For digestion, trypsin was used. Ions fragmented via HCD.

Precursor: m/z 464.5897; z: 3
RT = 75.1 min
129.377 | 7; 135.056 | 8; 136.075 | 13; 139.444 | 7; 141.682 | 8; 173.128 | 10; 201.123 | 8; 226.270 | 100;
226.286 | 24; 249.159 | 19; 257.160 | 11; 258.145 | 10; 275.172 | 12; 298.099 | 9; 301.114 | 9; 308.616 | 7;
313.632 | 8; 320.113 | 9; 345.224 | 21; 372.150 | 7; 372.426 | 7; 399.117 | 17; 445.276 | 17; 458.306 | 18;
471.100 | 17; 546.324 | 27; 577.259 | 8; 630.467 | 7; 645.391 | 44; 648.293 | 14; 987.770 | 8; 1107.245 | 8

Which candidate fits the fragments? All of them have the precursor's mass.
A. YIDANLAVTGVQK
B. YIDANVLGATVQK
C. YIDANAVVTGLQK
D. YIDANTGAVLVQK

C, that is, YIDANAVVTGLQK. Matched b and y ions per candidate: 2 for A, 3 for B, 6 for C and 2 for D.

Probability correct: 99%
Interpreted peaks:
y(2): 275.172
y(4): 445.276
y(5): 546.324
y(6): 645.391
b(5): 577.259
b(6): 648.293
y(2)-H2O: 257.160
y(2)-NH3: 258.145
a(2): 249.159
internal DAN: 301.114
internal DANA: 372.150
imm Y: 136.075